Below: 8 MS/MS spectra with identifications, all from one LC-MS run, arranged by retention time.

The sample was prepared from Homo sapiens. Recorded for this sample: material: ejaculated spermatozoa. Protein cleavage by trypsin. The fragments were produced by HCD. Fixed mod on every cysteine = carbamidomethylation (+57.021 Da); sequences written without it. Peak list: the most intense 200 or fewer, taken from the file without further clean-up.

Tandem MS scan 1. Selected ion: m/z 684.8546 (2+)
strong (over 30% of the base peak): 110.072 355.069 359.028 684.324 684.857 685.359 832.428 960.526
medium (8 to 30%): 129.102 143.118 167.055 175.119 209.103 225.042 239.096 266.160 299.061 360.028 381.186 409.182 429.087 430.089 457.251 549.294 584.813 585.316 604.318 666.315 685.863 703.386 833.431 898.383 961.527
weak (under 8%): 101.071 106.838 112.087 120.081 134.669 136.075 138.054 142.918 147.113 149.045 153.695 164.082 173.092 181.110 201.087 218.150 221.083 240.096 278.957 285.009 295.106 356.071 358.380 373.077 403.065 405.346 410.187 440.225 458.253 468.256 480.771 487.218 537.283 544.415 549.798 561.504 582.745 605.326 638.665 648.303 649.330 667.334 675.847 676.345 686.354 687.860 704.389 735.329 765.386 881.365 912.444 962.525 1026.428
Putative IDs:
#1 AEAHKEVFPGQR: 99%
Peak labels: 101.071 immonium Q, 110.072 immonium H, 112.087 immonium R-NH3, 120.081 immonium F, 173.092 a2, 175.119 y1, 181.110 internal AH-CO, 201.087 b2, 209.103 internal AH, 266.160 internal HK, 381.186 a4, 409.182 b4, 410.187 b4+i, 440.225 y4-NH3, 457.251 y4, 458.253 y4+i, 549.294 y9²⁺, 549.798 y9²⁺+i, 584.813 y10²⁺, 585.316 y10²⁺+i, 604.318 y5, 605.326 y5+i, 648.303 b6-H2O, 649.330 y11²⁺, 666.315 b6, 675.847 prec-H2O²⁺, 676.345 prec-NH3²⁺, 684.857 prec²⁺, 685.359 prec²⁺+i, 685.863 prec²⁺+2i, 703.386 y6, 704.389 y6+i, 765.386 b7, 832.428 y7, 833.431 y7+i, 960.526 y8, 961.527 y8+i, 962.525 y8+2i

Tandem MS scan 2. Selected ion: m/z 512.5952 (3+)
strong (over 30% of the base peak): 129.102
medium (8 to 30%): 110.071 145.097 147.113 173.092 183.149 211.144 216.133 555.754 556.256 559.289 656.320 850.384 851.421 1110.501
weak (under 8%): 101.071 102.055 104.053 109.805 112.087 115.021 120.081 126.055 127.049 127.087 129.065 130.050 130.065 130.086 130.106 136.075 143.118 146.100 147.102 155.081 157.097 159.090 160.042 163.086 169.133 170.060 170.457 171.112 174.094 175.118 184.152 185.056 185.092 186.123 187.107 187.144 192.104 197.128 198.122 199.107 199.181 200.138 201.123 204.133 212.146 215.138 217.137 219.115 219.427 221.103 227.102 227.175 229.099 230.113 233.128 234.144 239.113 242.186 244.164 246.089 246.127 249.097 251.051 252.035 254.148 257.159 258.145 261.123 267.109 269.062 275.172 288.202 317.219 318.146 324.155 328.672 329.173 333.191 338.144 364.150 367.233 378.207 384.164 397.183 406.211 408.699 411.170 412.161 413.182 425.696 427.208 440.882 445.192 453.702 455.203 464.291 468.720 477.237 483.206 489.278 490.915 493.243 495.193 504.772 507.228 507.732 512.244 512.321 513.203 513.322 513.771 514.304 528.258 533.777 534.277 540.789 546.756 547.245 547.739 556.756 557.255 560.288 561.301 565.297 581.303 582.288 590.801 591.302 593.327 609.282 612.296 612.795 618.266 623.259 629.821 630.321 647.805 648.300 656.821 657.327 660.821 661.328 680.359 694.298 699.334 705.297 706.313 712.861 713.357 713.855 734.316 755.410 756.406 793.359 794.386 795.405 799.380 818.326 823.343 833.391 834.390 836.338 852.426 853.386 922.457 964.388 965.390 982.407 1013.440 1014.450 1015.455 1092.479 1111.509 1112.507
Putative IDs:
#1 SKPLPYGHYSMQK: 99%
Peak labels: 101.071 immonium Q, 104.053 immonium M, 110.071 immonium H, 129.102 y1-H2O, 130.086 y1-NH3, 136.075 immonium Y, 147.113 y1, 157.097 b3²⁺, 198.122 b2-H2O, 199.107 b2-NH3, 216.133 b2, 217.137 b2+i, 257.159 y2-H2O, 258.145 y2-NH3, 275.172 y2, 318.146 internal PYG, 397.183 y6²⁺, 406.211 y3, 425.696 y7²⁺, 440.882 y11³⁺, 455.203 internal PYGH, 493.243 y4, 507.228 y8²⁺, 507.732 y8²⁺+i, 547.245 y9-NH3²⁺, 555.754 y9²⁺, 556.256 y9²⁺+i, 556.756 y9²⁺+2i, 557.255 y9²⁺+3i, 612.296 y10²⁺, 612.795 y10²⁺+i, 618.266 internal PYGHY, 660.821 y11²⁺, 661.328 y11²⁺+i, 705.297 internal PYGHYS, 793.359 y6, 850.384 y7, 1013.440 y8, 1014.450 y8+i, 1015.455 y8+2i, 1110.501 y9, 1111.509 y9+i, 1112.507 y9+2i

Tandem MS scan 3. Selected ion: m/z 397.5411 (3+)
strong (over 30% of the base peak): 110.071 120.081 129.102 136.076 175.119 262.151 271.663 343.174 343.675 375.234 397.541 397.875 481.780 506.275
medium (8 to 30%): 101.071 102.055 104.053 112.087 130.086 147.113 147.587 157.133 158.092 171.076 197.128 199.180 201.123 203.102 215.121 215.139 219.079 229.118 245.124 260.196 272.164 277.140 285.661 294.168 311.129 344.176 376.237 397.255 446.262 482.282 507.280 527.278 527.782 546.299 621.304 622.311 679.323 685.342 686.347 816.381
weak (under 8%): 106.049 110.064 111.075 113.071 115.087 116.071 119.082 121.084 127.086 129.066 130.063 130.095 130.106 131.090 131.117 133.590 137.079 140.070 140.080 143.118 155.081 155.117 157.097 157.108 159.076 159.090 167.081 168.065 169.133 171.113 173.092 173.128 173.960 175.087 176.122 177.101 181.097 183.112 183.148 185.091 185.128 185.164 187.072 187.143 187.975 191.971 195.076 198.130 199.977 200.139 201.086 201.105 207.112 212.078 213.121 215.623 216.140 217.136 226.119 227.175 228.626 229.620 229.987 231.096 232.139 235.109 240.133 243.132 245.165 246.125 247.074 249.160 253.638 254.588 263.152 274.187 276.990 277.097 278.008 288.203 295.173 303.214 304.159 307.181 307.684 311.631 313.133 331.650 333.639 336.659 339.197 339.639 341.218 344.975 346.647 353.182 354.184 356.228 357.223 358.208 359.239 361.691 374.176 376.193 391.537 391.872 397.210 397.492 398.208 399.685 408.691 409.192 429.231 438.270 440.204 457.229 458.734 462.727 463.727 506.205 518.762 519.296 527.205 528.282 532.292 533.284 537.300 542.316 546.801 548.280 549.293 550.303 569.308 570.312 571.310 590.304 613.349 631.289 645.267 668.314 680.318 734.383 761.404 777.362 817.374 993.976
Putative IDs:
#1 HRYLDMISR: 99%
Peak labels: 104.053 immonium M, 110.071 immonium H, 111.075 immonium H+i, 112.087 immonium R-NH3, 136.076 immonium Y, 137.079 immonium Y+i, 147.587 b2²⁺, 157.108 y1-H2O, 158.092 y1-NH3, 173.128 internal IS-CO, 175.119 y1, 176.122 y1+i, 183.112 internal IS-H2O, 201.123 internal IS, 219.079 internal DM-CO, 229.118 b3²⁺, 229.620 b3²⁺+i, 245.124 y2-NH3, 246.125 y2-NH3+i, 247.074 internal DM, 253.638 y4²⁺, 262.151 y2, 263.152 y2+i, 277.140 b2-NH3, 285.661 b4²⁺, 294.168 b2, 295.173 b2+i, 343.174 b5²⁺, 343.675 b5²⁺+i, 344.176 b5²⁺+2i, 357.223 y3-H2O, 358.208 y3-NH3, 375.234 y3, 376.237 y3+i, 391.537 prec-H2O³⁺, 397.541 prec³⁺, 397.875 prec³⁺+i, 398.208 prec³⁺+2i, 399.685 b6-H2O²⁺, 408.691 b6²⁺, 409.192 b6²⁺+i, 429.231 a3, 440.204 b3-NH3, 457.229 b3, 506.275 y4, 507.280 y4+i, 518.762 y8-NH3²⁺, 527.278 y8²⁺, 527.782 y8²⁺+i, 528.282 y8²⁺+2i, 542.316 a4, 548.280 internal RYLD, 570.312 b4, 621.304 y5, 622.311 y5+i, 668.314 b5-NH3, 685.342 b5, 686.347 b5+i, 734.383 y6, 816.381 b6

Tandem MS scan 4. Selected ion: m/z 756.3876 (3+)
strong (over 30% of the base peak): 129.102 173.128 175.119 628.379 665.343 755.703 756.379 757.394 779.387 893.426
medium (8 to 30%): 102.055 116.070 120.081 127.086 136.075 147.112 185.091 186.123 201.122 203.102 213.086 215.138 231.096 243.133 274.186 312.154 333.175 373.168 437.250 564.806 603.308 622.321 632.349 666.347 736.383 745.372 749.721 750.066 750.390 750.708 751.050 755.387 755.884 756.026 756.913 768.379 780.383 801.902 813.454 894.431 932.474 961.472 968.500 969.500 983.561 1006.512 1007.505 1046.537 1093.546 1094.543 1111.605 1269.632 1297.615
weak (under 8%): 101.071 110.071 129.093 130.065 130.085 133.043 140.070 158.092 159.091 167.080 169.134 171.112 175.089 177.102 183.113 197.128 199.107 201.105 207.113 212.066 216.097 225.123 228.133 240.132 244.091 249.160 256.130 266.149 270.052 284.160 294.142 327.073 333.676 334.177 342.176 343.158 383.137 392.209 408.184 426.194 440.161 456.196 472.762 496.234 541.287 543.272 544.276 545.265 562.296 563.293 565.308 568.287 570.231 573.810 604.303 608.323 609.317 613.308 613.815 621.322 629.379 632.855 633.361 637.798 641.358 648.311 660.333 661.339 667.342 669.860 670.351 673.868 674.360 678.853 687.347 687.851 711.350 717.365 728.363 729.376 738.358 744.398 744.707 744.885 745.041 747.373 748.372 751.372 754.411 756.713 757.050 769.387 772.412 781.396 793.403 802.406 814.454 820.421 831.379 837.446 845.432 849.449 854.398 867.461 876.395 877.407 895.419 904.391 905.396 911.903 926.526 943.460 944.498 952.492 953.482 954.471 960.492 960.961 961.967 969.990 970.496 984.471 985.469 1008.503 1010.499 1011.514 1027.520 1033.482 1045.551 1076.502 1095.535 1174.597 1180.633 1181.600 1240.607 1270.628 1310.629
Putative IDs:
#1 ETVGKKEPTGFSLNNPMYVR: 99%
Peak labels: 102.055 a1, 120.081 immonium F, 136.075 immonium Y, 158.092 y1-NH3, 171.112 internal PT-CO, 173.128 internal TV-CO, 175.119 y1, 183.113 internal TV-H2O, 186.123 internal GK, 199.107 internal PT, 201.122 internal TV, 203.102 a2, 213.086 b2-H2O, 228.133 internal LN, 231.096 b2, 256.130 internal PTG, 274.186 y2, 312.154 b3-H2O, 333.175 y5²⁺, 333.676 y5²⁺+i, 342.176 internal LNN, 437.250 y3, 568.287 y4, 603.308 internal PTGFSL, 622.321 b12-H2O²⁺, 648.311 y5-NH3, 665.343 y5, 666.347 y5+i, 678.853 b13-H2O²⁺, 736.383 b14-NH3²⁺, 744.885 b14²⁺, 750.390 prec-H2O³⁺, 750.708 prec-NH3³⁺, 754.411 b7-H2O, 756.379 prec³⁺, 756.713 prec³⁺+i, 757.050 prec³⁺+2i, 772.412 b7, 779.387 y6, 793.403 b15-NH3²⁺, 801.902 b15²⁺, 802.406 b15²⁺+i, 876.395 y7-NH3, 893.426 y7, 894.431 y7+i, 932.474 y16-NH3²⁺, 952.492 b9-H2O, 953.482 b9-NH3, 960.492 y17-H2O²⁺, 1006.512 y8, 1010.499 b10-NH3, 1027.520 b10, 1076.502 y9-NH3, 1093.546 y9, 1094.543 y9+i, 1174.597 b11, 1240.607 y10, 1297.615 y11

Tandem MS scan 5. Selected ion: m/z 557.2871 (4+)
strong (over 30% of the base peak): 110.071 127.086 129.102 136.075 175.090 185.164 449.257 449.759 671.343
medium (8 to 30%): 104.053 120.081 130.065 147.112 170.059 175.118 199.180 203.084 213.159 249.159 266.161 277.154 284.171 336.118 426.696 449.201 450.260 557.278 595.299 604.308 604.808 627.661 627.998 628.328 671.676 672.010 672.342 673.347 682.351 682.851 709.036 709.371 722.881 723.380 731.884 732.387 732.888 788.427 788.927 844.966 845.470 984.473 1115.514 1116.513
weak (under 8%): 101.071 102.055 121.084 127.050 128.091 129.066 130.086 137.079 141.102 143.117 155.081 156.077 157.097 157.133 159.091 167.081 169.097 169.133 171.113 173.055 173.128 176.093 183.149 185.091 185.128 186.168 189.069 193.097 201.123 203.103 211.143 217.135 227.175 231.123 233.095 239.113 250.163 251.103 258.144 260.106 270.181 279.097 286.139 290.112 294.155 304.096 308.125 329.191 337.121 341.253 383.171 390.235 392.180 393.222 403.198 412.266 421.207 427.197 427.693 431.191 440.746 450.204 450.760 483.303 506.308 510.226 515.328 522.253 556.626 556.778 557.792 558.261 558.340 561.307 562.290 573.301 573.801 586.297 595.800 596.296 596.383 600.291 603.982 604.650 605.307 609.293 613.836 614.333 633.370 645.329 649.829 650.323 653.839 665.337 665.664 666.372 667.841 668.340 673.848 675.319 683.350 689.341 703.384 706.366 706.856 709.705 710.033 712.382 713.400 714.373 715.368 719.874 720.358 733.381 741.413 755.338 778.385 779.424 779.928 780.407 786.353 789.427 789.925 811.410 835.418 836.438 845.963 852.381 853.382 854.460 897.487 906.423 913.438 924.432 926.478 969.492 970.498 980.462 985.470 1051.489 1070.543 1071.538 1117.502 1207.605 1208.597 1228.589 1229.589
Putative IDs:
#1 AMGDYLIVGVHTDEEIAKHK: 99%
Peak labels: 102.055 immonium E, 104.053 immonium M, 110.071 immonium H, 129.102 y1-H2O, 130.086 y1-NH3, 136.075 immonium Y, 137.079 immonium Y+i, 147.112 y1, 175.090 a2, 176.093 a2+i, 203.084 b2, 260.106 b3, 266.161 y2-H2O, 270.181 internal IVG, 284.171 y2, 294.155 internal GVH, 304.096 internal MGD, 336.118 internal GDY, 337.121 internal GDY+i, 390.235 internal YLI, 392.180 internal DYL, 393.222 internal VGVH, 412.266 y3, 449.201 internal GDYL, 450.204 internal GDYL+i, 483.303 y4, 595.299 y10-H2O²⁺, 595.800 y10-H2O²⁺+i, 596.383 y5, 604.308 y10²⁺, 604.808 y10²⁺+i, 605.307 y10²⁺+2i, 645.329 y11-NH3²⁺, 653.839 y11²⁺, 682.351 y12²⁺, 682.851 y12²⁺+i, 683.350 y12²⁺+2i, 722.881 y13-H2O²⁺, 723.380 y13-H2O²⁺+i, 731.884 y13²⁺, 732.387 y13²⁺+i, 732.888 y13²⁺+2i, 779.424 y14-H2O²⁺, 779.928 y14-H2O²⁺+i, 788.427 y14²⁺, 788.927 y14²⁺+i, 789.427 y14²⁺+2i, 789.925 y14²⁺+3i, 844.966 y15²⁺, 845.470 y15²⁺+i, 969.492 y8, 970.498 y8+i, 1070.543 y9, 1071.538 y9+i, 1207.605 y10

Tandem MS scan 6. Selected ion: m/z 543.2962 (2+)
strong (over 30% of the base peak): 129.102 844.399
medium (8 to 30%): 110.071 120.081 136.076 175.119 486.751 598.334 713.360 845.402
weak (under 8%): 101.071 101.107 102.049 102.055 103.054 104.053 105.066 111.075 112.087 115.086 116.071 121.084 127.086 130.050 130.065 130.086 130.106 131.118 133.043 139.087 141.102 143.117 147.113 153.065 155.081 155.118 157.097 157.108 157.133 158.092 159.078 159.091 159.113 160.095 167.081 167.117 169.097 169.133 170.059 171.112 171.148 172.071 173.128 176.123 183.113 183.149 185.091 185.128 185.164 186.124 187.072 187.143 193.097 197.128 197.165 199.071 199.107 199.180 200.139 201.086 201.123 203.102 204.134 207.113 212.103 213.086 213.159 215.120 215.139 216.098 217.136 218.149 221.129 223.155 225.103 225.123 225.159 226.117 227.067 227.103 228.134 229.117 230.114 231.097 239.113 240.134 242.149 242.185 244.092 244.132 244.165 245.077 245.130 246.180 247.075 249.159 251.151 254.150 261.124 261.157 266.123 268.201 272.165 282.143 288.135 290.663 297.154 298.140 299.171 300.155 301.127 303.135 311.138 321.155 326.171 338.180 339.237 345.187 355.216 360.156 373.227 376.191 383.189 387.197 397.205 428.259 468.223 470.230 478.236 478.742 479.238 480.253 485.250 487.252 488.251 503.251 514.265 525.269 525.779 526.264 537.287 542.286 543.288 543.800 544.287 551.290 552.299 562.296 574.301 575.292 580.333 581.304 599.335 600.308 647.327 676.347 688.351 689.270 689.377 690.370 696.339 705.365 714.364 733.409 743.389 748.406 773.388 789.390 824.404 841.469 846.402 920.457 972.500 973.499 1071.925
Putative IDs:
#1 LKMDLFYR: 99%
Peak labels: 101.107 immonium K, 104.053 immonium M, 112.087 immonium R-NH3, 120.081 immonium F, 121.084 immonium F+i, 136.076 immonium Y, 157.108 y1-H2O, 158.092 y1-NH3, 175.119 y1, 176.123 y1+i, 201.123 internal DL-CO, 225.159 b2-NH3, 229.117 internal DL, 242.185 b2, 247.075 internal MD, 311.138 internal FY, 321.155 y2-NH3, 338.180 y2, 355.216 b3-H2O, 360.156 internal MDL, 373.227 b3, 468.223 y3-NH3, 478.236 y7-NH3²⁺, 478.742 y7-NH3²⁺+i, 485.250 y3, 486.751 y7²⁺, 487.252 y7²⁺+i, 488.251 internal KMDL, 581.304 y4-NH3, 598.334 y4, 599.335 y4+i, 696.339 y5-NH3, 713.360 y5, 714.364 y5+i, 748.406 b6, 844.399 y6, 845.402 y6+i, 846.402 y6+2i, 972.500 y7, 973.499 y7+i

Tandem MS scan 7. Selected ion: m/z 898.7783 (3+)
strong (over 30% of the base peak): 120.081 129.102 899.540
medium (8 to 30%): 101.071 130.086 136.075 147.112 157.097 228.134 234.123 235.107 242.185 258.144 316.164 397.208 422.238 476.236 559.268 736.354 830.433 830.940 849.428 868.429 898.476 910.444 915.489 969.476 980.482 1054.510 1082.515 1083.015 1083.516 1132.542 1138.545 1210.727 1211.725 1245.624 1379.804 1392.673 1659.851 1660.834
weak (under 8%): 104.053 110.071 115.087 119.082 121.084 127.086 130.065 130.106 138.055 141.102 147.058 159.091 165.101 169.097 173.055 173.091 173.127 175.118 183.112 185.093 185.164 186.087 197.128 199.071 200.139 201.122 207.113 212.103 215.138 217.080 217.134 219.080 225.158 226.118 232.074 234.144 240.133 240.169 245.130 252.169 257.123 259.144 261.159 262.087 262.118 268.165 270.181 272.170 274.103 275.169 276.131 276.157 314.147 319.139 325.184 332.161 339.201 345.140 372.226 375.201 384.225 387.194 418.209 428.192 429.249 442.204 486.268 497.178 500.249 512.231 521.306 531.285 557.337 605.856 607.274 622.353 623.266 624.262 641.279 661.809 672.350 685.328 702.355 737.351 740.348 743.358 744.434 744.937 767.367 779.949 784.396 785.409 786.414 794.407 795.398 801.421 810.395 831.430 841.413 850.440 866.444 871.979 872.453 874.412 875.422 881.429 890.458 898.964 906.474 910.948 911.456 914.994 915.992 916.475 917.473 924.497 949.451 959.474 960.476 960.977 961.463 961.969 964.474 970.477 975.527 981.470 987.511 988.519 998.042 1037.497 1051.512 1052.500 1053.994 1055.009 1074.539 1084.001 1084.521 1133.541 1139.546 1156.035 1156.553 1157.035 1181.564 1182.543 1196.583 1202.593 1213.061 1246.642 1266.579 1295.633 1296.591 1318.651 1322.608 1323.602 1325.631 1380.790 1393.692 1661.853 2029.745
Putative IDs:
#1 GVLNFGGETCPGLFLYTKVEDYSK: 99%
Peak labels: 120.081 immonium F, 121.084 immonium F+i, 129.102 a2, 130.086 y1-NH3, 130.106 a2+i, 136.075 immonium Y, 147.112 y1, 157.097 b2, 200.139 internal LN-CO, 228.134 internal LN, 234.123 internal NF-CO, 234.144 y2, 242.185 a3, 252.169 b3-H2O, 261.159 internal LF, 262.118 internal NF, 268.165 internal PGL, 270.181 b3, 319.139 internal NFG, 345.140 internal GGET, 375.201 internal LNF, 384.225 b4, 397.208 y3, 428.192 internal CPGL, 476.236 y8-H2O²⁺, 512.231 y4, 531.285 b5, 623.266 y5-H2O, 641.279 y5, 740.348 y6, 830.433 y14²⁺, 830.940 y14²⁺+i, 868.429 y7, 910.444 y15²⁺, 910.948 y15²⁺+i, 911.456 y15²⁺+2i, 969.476 y8, 970.477 y8+i, 1053.994 y18²⁺, 1082.515 y19²⁺, 1083.015 y19²⁺+i, 1083.516 y19²⁺+2i, 1132.542 y9, 1133.541 y9+i, 1156.035 y20²⁺, 1213.061 y21²⁺, 1245.624 y10, 1392.673 y11, 1659.851 y14

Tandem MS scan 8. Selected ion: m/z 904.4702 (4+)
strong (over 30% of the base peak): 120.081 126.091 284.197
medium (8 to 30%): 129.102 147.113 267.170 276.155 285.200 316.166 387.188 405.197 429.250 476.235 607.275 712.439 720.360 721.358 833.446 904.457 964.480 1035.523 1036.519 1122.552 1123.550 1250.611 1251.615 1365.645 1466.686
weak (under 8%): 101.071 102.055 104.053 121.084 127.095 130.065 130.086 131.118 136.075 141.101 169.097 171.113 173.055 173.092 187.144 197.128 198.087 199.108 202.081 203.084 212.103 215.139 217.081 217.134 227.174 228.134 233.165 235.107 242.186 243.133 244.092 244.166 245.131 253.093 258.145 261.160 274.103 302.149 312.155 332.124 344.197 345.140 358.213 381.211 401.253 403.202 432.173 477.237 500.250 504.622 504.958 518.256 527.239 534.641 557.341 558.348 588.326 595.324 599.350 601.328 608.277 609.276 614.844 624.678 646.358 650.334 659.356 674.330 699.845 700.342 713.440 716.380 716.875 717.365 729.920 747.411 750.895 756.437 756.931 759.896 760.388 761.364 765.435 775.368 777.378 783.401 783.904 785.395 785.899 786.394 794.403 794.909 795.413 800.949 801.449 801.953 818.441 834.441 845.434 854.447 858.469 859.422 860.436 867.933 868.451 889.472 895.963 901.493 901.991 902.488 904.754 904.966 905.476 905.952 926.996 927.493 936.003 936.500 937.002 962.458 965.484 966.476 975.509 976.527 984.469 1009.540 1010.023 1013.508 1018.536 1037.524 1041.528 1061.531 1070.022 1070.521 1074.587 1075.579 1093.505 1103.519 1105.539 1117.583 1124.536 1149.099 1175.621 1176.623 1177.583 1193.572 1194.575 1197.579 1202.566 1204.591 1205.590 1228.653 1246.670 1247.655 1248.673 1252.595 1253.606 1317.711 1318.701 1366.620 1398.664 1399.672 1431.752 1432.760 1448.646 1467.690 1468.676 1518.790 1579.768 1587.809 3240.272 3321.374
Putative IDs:
#1 [+42.0106]-LKPAFIKPYGTVTAANSSFLTDGASAMLIMAEEK: 98%
Peak labels: 102.055 immonium E, 104.053 immonium M, 120.081 immonium F, 121.084 immonium F+i, 129.102 y1-H2O, 130.086 y1-NH3, 136.075 immonium Y, 141.101 internal PA-CO, 147.113 y1, 169.097 internal PA, 173.055 internal DG, 173.092 internal TA, 187.144 internal LT-CO, 197.128 internal LT-H2O, 202.081 internal NS, 203.084 internal AM, 215.139 internal LT, 217.081 internal TD, 227.174 internal LI, 233.165 internal FI-CO, 235.107 internal SF, 242.186 internal IK, 244.092 internal DGA, 245.131 internal ML, 258.145 y2-H2O, 261.160 internal FI, 267.170 b2-NH3, 274.103 internal TDG, 276.155 y2, 284.197 b2, 285.200 b2+i, 316.166 internal PAF, 345.140 internal TDGA, 358.213 internal MLI, 387.188 y3-H2O, 403.202 internal SAML, 405.197 y3, 429.250 internal PAFI, 476.235 y4, 477.237 internal FLTD, 518.256 y9²⁺, 557.341 internal PAFIK, 558.348 internal PAFIK+i, 599.350 b5, 601.328 b17³⁺, 607.275 y5, 608.277 y5+i, 609.276 y5+2i, 712.439 b6, 713.440 b6+i, 720.360 y6, 721.358 y6+i, 729.920 b13²⁺, 756.437 b14-H2O²⁺, 765.435 b14²⁺, 800.949 b15²⁺, 801.449 b15²⁺+i, 801.953 b15²⁺+2i, 833.446 y7, 901.493 b17²⁺, 936.003 b18-H2O²⁺, 936.500 b18-H2O²⁺+i, 937.002 b18-H2O²⁺+2i, 964.480 y8, 965.484 y8+i, 1009.540 b19-H2O²⁺, 1010.023 b19-NH3²⁺, 1018.536 b19²⁺, 1035.523 y9, 1036.519 y9+i, 1037.524 y9+2i, 1105.539 y10-NH3, 1122.552 y10, 1123.550 y10+i, 1250.611 y12, 1251.615 y12+i, 1365.645 y13, 1466.686 y14, 1467.690 y14+i, 1579.768 y15